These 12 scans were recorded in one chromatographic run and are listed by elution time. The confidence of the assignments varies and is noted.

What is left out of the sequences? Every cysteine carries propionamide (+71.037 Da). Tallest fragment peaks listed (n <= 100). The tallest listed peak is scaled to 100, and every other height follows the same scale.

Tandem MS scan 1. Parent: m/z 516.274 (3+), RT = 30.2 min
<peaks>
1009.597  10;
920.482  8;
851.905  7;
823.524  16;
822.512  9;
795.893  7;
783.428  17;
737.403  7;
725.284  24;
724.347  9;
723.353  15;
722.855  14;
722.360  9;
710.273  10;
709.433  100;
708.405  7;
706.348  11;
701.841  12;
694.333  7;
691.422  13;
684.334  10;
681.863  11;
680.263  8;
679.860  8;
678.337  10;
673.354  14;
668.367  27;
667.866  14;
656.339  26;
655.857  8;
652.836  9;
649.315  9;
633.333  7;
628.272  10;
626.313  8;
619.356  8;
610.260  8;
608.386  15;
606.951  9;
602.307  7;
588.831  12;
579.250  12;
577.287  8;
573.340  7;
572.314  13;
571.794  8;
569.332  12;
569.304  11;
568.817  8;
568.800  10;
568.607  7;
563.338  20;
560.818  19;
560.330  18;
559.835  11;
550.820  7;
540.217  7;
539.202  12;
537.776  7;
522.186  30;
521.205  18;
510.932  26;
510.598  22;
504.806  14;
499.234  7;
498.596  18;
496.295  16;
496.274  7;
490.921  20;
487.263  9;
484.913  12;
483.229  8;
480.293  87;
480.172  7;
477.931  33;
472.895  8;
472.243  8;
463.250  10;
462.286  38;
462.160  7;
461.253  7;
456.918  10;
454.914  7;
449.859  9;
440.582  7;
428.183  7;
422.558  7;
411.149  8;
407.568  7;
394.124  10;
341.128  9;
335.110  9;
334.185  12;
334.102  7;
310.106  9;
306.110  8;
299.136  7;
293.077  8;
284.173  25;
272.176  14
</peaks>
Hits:
#1 N[Ammonia-loss]PDTQWITKPVHK (prob. 70%)
#2 other (prob. 30%)
Fragment annotation:
709.433 → y6
480.293 → y4
522.186 → b5-NH3
668.367 → y11-NH3 2+
510.932 → parent-NH3 3+ M+1
284.173 → y2
725.284 → b6
510.598 → parent-NH3 3+
560.330 → y9-NH3 2+
521.205 → b5-H2O
496.295 → y8-NH3 2+
608.386 → y5
504.806 → y8 2+
667.866 → y11-H2O 2+
691.422 → y6-H2O
334.185 → int. PVH
539.202 → b5
559.835 → y9-H2O 2+
394.124 → b4-NH3
628.272 → int. PDTQW
822.512 → y7
310.106 → b3
619.356 → y10 2+
293.077 → b3-NH3
411.149 → b4

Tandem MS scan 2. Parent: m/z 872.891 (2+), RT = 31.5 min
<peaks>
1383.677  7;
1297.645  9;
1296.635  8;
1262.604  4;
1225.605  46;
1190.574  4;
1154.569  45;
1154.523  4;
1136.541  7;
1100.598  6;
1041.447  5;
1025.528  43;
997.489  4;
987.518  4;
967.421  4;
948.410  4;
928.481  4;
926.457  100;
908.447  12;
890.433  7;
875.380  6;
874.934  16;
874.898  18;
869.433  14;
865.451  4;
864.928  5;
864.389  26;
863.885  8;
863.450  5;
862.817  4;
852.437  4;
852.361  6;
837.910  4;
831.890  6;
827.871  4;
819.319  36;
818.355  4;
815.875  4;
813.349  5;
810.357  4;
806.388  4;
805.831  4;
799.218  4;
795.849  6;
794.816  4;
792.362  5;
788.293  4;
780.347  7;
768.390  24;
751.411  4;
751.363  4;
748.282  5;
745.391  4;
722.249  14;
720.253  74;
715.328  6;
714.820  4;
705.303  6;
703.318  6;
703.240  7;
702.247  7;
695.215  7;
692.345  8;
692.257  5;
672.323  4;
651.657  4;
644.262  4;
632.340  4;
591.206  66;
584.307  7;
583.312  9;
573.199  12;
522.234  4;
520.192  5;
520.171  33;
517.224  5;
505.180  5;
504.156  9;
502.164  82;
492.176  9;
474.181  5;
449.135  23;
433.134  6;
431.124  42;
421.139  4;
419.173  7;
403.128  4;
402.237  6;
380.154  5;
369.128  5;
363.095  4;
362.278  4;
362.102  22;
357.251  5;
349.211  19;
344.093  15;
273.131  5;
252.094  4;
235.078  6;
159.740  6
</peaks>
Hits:
#1 [Formyl]-DSMSAAEVGTGQYATTK (prob. 85%)
#2 other (prob. 15%)
Modifications: formylation on the N-terminus
Elemental formula: C71H113N19O30S
Bond coverage: 10 of 16
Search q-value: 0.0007
Fragment annotation:
926.457 → y9
502.164 → b5-H2O
720.253 → b7
591.206 → b6
1225.605 → y12
1154.569 → y11
1025.528 → y10
431.124 → b4-H2O
819.319 → b8
520.171 → b5
768.390 → y7
449.135 → b4
362.102 → b3
349.211 → y3
344.093 → b3-H2O
869.433 → y8
908.447 → y9-H2O
573.199 → b6-H2O
583.312 → y5
1297.645 → y13 M+1
492.176 → a5
692.345 → y14 2+
863.885 → parent-H2O 2+
1296.635 → y13
1383.677 → y14
702.247 → b7-H2O
402.237 → y4-H2O
792.362 → y16-H2O 2+
692.257 → a7
421.139 → a4
751.363 → y7-NH3

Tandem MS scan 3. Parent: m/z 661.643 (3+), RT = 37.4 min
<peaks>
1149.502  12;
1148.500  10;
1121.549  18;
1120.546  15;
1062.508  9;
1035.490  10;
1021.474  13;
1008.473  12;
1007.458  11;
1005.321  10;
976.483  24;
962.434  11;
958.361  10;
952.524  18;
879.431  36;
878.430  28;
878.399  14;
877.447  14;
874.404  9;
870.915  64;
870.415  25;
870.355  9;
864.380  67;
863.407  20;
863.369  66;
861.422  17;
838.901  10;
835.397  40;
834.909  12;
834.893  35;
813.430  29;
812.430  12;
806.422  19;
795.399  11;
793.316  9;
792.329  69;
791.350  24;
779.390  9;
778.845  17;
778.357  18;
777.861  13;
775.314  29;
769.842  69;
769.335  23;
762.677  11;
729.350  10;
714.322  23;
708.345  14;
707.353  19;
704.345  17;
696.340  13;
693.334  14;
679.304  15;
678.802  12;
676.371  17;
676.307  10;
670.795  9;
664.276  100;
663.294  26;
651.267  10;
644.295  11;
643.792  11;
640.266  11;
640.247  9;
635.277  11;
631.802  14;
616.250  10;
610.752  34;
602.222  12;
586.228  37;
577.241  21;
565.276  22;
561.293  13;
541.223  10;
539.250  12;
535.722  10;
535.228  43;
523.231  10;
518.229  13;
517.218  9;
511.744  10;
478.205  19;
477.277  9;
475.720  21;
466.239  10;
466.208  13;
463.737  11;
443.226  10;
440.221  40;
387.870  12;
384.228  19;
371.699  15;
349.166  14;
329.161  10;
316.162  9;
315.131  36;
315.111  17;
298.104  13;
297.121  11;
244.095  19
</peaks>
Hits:
#1 NEAIQAAHDAVAQEGQ[Deamidated]CR (prob. 99%)
Modifications: deamidation on Q16
Elemental formula: C79H127N27O31S
Bond coverage: 14 of 17
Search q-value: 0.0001
Source protein: Ubiquitin carboxyl-terminal hydrolase isozyme L1 (UCHL1, P09936)
Location: 136-153
Fragment annotation:
664.276 → y5
769.842 → y14-NH3 2+
792.329 → y6
864.380 → y7 M+1
863.369 → y7
535.228 → y4
835.397 → b8
315.131 → b3
834.893 → y15 2+
775.314 → y6-NH3
870.415 → y16 2+
714.322 → y13 2+
769.335 → y14-H2O 2+
475.720 → b9 2+
244.095 → b2
478.205 → y3
1121.549 → b11 M+1
778.357 → y14 2+
679.304 → y12 2+ M+1
1120.546 → b11
349.166 → y2
1021.474 → b10
298.104 → b3-NH3
678.802 → y12 2+
1149.502 → y10 M+1
539.250 → b5-NH3
962.434 → y8
297.121 → b3-H2O
1148.500 → y10
517.218 → y4-H2O

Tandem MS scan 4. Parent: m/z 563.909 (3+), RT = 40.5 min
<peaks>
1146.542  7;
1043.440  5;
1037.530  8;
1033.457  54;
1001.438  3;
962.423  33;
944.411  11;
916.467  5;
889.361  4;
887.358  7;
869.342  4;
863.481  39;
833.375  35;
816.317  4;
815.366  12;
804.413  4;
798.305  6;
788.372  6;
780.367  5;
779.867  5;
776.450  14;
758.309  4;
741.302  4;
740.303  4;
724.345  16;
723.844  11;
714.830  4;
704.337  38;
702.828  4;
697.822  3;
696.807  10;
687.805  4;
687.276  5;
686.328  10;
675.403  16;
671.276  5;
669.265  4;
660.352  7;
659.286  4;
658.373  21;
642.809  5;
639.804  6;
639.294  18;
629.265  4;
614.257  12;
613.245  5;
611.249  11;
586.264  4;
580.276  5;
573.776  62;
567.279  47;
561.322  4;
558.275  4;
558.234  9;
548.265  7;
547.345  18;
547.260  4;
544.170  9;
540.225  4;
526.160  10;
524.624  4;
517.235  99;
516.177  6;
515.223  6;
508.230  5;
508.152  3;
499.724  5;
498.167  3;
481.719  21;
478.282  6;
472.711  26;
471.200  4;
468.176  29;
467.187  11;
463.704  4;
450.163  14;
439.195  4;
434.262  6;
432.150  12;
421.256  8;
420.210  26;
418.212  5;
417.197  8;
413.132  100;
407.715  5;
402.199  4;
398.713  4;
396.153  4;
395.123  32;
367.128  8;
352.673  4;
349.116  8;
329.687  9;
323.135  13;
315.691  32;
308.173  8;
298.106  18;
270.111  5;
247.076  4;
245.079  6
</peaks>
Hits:
#1 [Glu->pyro-Glu]-EGEDMIAEEHFGSEK (prob. 70%)
#2 other (prob. 30%)
Fragment annotation:
413.132 → b4
517.235 → y9 2+
573.776 → y10 2+
1033.457 → y9
567.279 → y5
704.337 → y6
833.375 → y7
962.423 → y8
395.123 → b4-H2O
420.210 → y4
472.711 → y8-H2O 2+
481.719 → y8 2+
298.106 → b3
639.294 → y11 2+
815.366 → y7-H2O
944.411 → y8-H2O
467.187 → int. AEEH
686.328 → y6-H2O
526.160 → b5-H2O
696.807 → y12 2+
544.170 → b5
558.234 → parent-NH3 3+
417.197 → y7 2+
1146.542 → y10
245.079 → int. ED
516.177 → a5
270.111 → a3
508.230 → y9-H2O 2+
352.673 → y6 2+
396.153 → int. EEH
402.199 → y4-H2O
687.805 → y12-H2O 2+
247.076 → int. DM
471.200 → int. EHFG

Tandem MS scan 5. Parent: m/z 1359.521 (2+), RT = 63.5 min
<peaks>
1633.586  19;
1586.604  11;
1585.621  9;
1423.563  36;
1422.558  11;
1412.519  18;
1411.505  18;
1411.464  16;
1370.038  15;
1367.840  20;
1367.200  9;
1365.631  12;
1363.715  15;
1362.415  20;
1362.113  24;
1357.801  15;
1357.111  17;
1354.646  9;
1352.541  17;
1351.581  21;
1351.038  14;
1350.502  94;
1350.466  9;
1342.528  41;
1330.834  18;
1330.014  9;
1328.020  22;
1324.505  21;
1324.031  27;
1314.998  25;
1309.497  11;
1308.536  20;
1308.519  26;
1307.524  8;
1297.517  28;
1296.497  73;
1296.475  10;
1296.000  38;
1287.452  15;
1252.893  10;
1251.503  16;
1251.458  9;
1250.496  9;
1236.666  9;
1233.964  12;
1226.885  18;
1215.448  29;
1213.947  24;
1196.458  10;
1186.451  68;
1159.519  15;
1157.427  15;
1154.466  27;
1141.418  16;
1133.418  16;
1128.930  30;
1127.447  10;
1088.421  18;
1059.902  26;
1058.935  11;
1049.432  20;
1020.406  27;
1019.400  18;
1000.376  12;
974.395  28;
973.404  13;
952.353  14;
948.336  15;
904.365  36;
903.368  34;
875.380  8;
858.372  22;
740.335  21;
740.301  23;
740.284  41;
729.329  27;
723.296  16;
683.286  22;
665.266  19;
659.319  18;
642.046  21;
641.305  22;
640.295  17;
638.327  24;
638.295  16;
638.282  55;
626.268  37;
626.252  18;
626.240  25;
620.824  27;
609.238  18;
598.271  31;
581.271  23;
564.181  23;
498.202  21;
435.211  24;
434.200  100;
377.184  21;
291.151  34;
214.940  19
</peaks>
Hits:
#1 GAYGGGYGGYDDYNGYN[Deamidated]DGYGFGSDR (prob. 80%)
#2 GAYGGGYGGYDDYN[Deamidated]GYNDGYGFGSDR (prob. 15%)
The doubt is over which residue is modified.
Source protein: Heterogeneous nuclear ribonucleoprotein H (HNRNPH1, P31943)
Location: 234-259
Fragment annotation, taking the likeliest candidate:
434.200 → y4
1350.502 → parent-H2O 2+
904.365 → b10 M+1
903.368 → b10
1308.519 → y12
1213.947 → y23 2+
581.271 → y5
740.301 → b9
683.286 → b8
858.372 → y8
377.184 → y3
498.202 → int. YNGY
665.266 → b8-H2O
1088.421 → y10
626.252 → b7
1251.503 → y11
638.295 → y6
1133.418 → b12
973.404 → y9
1000.376 → b11-H2O
1422.558 → y13
1296.475 → b13
1585.621 → y14

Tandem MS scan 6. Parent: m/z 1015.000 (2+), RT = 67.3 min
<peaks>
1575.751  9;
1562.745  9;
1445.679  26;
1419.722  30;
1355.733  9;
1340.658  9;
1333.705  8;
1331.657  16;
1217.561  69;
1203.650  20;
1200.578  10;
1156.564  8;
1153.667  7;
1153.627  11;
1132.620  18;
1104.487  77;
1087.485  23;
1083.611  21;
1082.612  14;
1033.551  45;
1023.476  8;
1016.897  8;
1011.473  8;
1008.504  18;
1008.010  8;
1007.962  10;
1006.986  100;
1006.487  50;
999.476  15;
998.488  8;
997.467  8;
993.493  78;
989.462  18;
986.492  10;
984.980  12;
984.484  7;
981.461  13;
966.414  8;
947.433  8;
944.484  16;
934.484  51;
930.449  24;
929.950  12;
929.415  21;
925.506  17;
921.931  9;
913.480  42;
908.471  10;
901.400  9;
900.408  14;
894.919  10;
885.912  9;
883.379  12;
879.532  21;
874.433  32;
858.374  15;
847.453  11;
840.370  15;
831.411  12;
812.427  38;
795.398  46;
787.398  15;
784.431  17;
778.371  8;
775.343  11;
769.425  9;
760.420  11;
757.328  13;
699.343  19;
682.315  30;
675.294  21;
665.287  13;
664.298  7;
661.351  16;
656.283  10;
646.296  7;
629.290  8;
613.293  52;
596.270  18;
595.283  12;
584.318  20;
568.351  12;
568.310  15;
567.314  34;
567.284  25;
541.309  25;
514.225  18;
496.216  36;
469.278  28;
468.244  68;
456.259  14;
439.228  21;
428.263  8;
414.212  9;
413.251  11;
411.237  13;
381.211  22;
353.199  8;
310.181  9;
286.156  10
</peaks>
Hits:
#1 GIAGR[Deamidated]QDILDDSGYVSAYK (prob. 90%)
Modifications: citrullination on R5
Elemental formula: C88H137N23O32
Bond coverage: 14 of 18
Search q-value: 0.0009
Source protein: Tubulin polymerization-promoting protein family member 3 (TPPP3, Q9BW30)
Location: 147-165
Fragment annotation:
1006.986 → parent-NH3 2+ M+1
1104.487 → y10
1217.561 → y11
468.244 → y4
613.293 → b12-NH3 2+
1006.487 → parent-NH3 2+
795.398 → b8-NH3
812.427 → b8
567.314 → y5
874.433 → y8
682.315 → b7-NH3
1445.679 → y13
567.284 → b6-NH3
930.449 → y17 2+ M+1
381.211 → y3
439.228 → b5-NH3
584.318 → b6
699.343 → b7
989.462 → y9
925.506 → b9
784.431 → a8
787.398 → y7
456.259 → b5
929.950 → y17 2+
908.471 → b9-NH3
986.492 → y18 2+
414.212 → int. AGR[Deamidated]Q
310.181 → y2
885.912 → y16-NH3 2+
428.263 → a5
778.371 → y14-H2O 2+

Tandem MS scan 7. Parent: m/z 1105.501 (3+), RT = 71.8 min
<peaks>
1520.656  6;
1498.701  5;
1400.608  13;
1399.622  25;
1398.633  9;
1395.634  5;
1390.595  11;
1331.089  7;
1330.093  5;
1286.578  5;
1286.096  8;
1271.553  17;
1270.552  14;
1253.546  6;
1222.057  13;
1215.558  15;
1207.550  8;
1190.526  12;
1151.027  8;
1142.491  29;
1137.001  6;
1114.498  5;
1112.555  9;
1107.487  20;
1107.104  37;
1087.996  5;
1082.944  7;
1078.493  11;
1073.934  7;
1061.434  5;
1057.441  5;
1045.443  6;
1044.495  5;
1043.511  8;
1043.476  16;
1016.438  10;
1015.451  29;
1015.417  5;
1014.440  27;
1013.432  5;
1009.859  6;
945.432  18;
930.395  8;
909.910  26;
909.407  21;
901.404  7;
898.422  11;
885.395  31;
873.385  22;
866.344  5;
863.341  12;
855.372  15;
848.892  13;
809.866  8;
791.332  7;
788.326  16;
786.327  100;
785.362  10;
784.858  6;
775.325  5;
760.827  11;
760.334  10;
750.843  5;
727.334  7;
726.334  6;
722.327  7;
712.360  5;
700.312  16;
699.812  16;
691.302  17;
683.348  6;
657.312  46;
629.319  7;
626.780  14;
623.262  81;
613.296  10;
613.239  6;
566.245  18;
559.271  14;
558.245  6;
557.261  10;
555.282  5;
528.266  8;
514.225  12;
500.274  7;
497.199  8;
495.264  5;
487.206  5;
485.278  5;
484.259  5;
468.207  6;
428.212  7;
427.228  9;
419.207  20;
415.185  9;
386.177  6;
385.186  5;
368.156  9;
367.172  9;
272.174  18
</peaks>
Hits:
#1 VAEDLESEGLM[Oxidation]AEEVQAVQQQEVYGMM[Dioxidation]PR (prob. 55%)
#2 VAEDLESEGLM[Oxidation]AEEVQAVQQQEVYGM[Dioxidation]MPR (prob. 35%)
The doubt is over which residue is modified.
Source protein: Spectrin alpha chain, non-erythrocytic 1 (SPTAN1, Q13813)
Location: 1153-1181
Fragment annotation, taking the likeliest candidate:
786.327 → y6
623.262 → y5
657.312 → b6
885.395 → y7
1142.491 → y9
1015.451 → y8 M+1
1014.440 → y8
873.385 → b8
272.174 → y2
566.245 → y4
691.302 → y11-NH3 2+
1271.553 → y10 M+1
700.312 → y11 2+ M+1
1043.476 → b10
699.812 → y11 2+
855.372 → b8-H2O
1270.552 → y10
626.780 → y10-H2O 2+
848.892 → y14 2+
514.225 → int. QQQE
1190.526 → b11
1390.595 → b13
898.422 → y15 2+
785.362 → y13 2+ M+1
1398.633 → y11
427.228 → int. QAVQ
415.185 → b4
528.266 → b5
930.395 → b9
1286.096 → y22 2+
500.274 → a5
428.212 → int. EVQA
726.334 → b7-H2O
784.858 → y13 2+
1253.546 → y10-NH3
487.206 → int. EDLE
385.186 → int. QQQ

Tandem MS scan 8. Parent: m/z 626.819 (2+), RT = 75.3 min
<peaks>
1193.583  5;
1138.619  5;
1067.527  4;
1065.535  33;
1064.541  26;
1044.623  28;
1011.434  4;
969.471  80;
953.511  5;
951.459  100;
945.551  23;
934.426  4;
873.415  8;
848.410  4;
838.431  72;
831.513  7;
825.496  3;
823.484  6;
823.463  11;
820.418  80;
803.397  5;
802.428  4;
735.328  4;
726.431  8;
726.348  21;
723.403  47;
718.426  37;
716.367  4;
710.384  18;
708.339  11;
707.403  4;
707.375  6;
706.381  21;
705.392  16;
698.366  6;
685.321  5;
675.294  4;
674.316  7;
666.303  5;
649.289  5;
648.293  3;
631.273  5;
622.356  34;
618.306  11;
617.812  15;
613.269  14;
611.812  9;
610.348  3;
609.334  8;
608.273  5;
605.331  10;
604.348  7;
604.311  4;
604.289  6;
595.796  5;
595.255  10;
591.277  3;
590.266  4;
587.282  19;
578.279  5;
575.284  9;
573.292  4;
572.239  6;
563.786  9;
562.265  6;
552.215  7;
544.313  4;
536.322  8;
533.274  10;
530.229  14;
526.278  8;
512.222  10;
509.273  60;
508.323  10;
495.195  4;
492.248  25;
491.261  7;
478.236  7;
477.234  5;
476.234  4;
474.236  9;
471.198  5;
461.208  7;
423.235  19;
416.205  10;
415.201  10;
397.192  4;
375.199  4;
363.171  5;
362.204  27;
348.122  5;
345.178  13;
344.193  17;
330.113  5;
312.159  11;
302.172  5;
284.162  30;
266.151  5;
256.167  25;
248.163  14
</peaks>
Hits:
#1 STLMD[Dehydrated]TLFNTK (prob. 50%)
#2 ST[Dehydrated]LMDTLFNTK (prob. 10%)
#3 S[Dehydrated]TLMDTLFNTK (prob. 10%)
#4 other (prob. 30%)
The doubt is over which residue is modified.
Fragment annotation, taking the likeliest candidate:
951.459 → y8
820.418 → y7
509.273 → y4
723.403 → y6
622.356 → y5
284.162 → b3-H2O
362.204 → y3
1064.541 → y9
492.248 → y4-NH3
706.381 → y6-NH3
726.348 → b7-H2O
344.193 → y3-H2O
705.392 → y6-H2O
617.812 → parent-H2O 2+
248.163 → y2
530.229 → b5
613.269 → b6-H2O
345.178 → y3-NH3
618.306 → parent-NH3 2+
512.222 → b5-H2O
605.331 → y5-NH3
415.201 → b4-H2O
873.415 → b8-H2O
491.261 → y4-H2O
604.348 → y5-H2O
302.172 → b3
631.273 → b6
803.397 → y7-NH3
330.113 → int. MD[Dehydrated]T
476.234 → y8 2+
934.426 → y8-NH3

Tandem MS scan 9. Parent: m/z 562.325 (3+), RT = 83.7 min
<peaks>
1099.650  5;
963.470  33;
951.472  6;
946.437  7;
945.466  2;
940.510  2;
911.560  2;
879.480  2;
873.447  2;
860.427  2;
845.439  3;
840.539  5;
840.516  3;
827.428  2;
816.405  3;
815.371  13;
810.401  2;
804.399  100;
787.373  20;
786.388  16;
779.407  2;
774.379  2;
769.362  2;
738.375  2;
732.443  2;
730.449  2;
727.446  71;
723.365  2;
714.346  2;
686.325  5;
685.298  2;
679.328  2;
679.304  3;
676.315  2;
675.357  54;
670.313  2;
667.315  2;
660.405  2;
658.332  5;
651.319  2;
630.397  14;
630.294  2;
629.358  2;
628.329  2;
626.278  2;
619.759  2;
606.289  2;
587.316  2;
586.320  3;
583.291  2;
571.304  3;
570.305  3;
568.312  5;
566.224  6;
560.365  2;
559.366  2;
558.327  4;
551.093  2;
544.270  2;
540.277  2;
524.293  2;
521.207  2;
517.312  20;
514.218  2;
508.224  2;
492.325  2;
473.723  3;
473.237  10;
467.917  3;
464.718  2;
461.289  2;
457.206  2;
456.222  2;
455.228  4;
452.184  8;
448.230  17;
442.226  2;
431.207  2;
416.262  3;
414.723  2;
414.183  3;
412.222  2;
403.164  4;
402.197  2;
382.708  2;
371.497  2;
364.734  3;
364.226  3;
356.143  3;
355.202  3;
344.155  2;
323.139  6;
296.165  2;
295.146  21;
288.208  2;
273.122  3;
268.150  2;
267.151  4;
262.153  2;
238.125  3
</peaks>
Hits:
#1 SLSNAISTALPLTQLR (prob. 99%)
Modifications: none
Elemental formula: C73H129N21O24
Bond coverage: 10 of 15
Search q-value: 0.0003
Source protein: Cytoplasmic dynein 1 heavy chain 1 (DYNC1H1, Q14204)
Location: 4576-4591
Termini: one end was not made by the enzyme
Fragment annotation:
727.446 → y6
517.312 → y4
630.397 → y5
473.237 → b5
568.312 → b6-H2O
1099.650 → y10
840.539 → y7
455.228 → b5-H2O
558.327 → a6
416.262 → y3
845.439 → b9
586.320 → b6
364.226 → y6 2+
273.122 → int. SNA
940.510 → b10-H2O
911.560 → y8
288.208 → y2
402.197 → b4
827.428 → b9-H2O

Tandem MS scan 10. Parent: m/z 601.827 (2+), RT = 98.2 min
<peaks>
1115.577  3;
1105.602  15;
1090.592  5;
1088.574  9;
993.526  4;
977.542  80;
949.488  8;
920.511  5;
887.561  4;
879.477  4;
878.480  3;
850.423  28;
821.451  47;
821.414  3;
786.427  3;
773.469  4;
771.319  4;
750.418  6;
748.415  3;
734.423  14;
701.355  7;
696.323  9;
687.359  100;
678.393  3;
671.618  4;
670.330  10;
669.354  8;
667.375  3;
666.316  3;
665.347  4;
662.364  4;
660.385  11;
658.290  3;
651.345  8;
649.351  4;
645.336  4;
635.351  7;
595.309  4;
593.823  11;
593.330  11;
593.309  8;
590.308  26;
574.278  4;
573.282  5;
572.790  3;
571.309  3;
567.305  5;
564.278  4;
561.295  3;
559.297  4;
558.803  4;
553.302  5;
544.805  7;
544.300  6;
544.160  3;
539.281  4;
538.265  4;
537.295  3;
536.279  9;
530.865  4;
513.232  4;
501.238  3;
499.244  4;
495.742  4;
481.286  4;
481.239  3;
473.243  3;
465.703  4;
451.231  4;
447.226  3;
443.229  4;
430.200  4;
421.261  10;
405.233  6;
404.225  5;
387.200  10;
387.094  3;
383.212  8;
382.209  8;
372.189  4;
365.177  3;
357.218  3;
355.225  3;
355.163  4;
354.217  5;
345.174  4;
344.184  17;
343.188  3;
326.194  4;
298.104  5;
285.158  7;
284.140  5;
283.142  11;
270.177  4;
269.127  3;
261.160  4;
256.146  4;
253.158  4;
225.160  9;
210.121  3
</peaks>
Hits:
#1 PQGVSVVDFVR (prob. 99%)
Modifications: none
Elemental formula: C54H87N15O16
Bond coverage: 8 of 10
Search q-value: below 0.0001
Source protein: Elongation factor Ts, mitochondrial (TSFM, P43897)
Location: 302-312
Termini: one end was not made by the enzyme
Fragment annotation:
977.542 → y9
821.451 → y7
1105.602 → y10
734.423 → y6
283.142 → b3
421.261 → y3
536.279 → y4
1088.574 → y10-NH3
593.309 → parent-NH3 2+
382.209 → b4
285.158 → int. QGV
635.351 → y5
544.805 → y10-H2O 2+ M+1
544.300 → y10-H2O 2+
920.511 → y8
404.225 → y3-NH3
553.302 → y10 2+
451.231 → b5-H2O
372.189 → int. QGVS
365.177 → b4-NH3
667.375 → b7

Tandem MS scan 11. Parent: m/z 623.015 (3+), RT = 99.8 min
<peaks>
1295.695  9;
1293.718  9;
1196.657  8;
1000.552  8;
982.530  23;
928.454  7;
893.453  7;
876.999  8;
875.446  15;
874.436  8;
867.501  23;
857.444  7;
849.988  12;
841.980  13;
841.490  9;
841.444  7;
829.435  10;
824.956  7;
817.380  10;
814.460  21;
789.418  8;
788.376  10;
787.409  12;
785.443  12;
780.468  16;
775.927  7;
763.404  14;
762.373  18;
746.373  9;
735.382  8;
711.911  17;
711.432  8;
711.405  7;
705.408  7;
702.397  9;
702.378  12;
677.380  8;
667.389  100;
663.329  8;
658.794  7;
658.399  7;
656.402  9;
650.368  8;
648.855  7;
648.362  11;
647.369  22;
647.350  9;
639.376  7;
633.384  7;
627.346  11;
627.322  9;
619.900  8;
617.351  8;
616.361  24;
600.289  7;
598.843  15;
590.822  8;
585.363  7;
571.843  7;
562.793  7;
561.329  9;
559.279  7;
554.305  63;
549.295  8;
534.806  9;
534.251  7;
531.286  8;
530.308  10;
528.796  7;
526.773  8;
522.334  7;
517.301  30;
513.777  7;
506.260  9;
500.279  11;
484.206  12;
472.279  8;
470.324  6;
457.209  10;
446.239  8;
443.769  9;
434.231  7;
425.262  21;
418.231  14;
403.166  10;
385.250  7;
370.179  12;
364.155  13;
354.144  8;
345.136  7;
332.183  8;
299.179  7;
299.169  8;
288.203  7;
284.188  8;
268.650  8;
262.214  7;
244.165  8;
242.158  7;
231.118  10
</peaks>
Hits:
#1 NALFKPTIDSIIEHLR (prob. 90%)
Modifications: none
Elemental formula: C85H139N23O24
Bond coverage: 13 of 15
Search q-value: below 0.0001
Source protein: Heat shock 70 kDa protein 12A (HSPA12A, O43301)
Location: 449-464
Termini: one end was not made by the enzyme
Fragment annotation:
667.389 → y5
554.305 → y4
982.530 → y8
867.501 → y7
647.369 → y11 2+
425.262 → y3
780.468 → y6
598.843 → y10 2+
648.362 → b12-H2O 2+
841.490 → y14 2+
561.329 → y14 3+
1293.718 → y11
702.397 → y12-H2O 2+
650.368 → y5-NH3
876.999 → y15 2+
446.239 → b4
299.169 → b3
1000.552 → b9
1196.657 → y10
268.650 → y4-H2O 2+
617.351 → parent-NH3 3+
648.855 → b12-NH3 2+
711.405 → y12 2+
288.203 → y2
775.927 → y13-H2O 2+

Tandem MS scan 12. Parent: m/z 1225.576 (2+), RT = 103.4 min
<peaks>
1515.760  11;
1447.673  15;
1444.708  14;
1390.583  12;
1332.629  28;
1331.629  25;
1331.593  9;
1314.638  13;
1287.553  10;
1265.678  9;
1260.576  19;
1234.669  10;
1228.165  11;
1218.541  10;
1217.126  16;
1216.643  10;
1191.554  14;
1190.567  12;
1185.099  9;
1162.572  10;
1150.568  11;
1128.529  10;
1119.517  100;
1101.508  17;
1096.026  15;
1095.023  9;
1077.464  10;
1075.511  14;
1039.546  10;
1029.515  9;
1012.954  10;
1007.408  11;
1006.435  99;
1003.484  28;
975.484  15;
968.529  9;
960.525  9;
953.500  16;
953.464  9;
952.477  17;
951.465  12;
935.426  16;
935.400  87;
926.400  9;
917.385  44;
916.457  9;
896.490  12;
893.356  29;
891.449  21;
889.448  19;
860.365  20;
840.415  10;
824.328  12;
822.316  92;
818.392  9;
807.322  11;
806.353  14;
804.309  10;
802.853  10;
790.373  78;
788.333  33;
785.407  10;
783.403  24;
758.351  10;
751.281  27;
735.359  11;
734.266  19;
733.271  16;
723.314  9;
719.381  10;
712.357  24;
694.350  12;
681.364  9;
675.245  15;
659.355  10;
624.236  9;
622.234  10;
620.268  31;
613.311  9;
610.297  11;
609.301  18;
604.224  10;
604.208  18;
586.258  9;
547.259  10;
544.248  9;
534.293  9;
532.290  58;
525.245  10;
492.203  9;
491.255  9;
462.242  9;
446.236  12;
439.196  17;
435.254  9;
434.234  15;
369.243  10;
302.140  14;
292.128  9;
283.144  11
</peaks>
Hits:
#1 FDTEEEAIAIANAADVGLAGYFY (prob. 99%)
Modifications: none
Elemental formula: C112H160N24O38
Bond coverage: 11 of 22
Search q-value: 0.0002
Source protein: Succinate-semialdehyde dehydrogenase, mitochondrial (ALDH5A1, P51649)
Location: 449-471
Termini: one end was not made by the enzyme
Fragment annotation:
1119.517 → b10
1006.435 → b9
822.316 → b7
935.400 → b8
790.373 → y7
917.385 → b8-H2O
620.268 → y5
1332.629 → y13 M+1
751.281 → b6
1331.629 → y13
1260.576 → y12
889.448 → y8
439.196 → int. AGYF
1101.508 → b10-H2O
733.271 → b6-H2O
1075.511 → y10
1444.708 → y14
1190.567 → b11
1515.760 → y15
604.224 → b5-H2O
1128.529 → y11-H2O
1287.553 → b12-NH3
804.309 → b7-H2O
622.234 → b5
292.128 → int. AGY

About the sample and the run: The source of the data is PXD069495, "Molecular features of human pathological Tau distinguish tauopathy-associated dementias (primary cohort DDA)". Organism(s): Homo sapiens. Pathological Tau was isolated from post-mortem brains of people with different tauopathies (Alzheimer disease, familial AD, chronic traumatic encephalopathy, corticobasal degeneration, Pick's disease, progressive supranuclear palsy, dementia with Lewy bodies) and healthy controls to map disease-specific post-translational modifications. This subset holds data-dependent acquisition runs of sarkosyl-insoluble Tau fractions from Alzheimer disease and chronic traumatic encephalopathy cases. Recorded for this sample: material: cerebral cortex; clinical group: chronic traumatic encephalopathy; extract: sarkosyl-insoluble fraction. Proteolysis: trypsin. For these measurements the instrument was timsTOF Pro.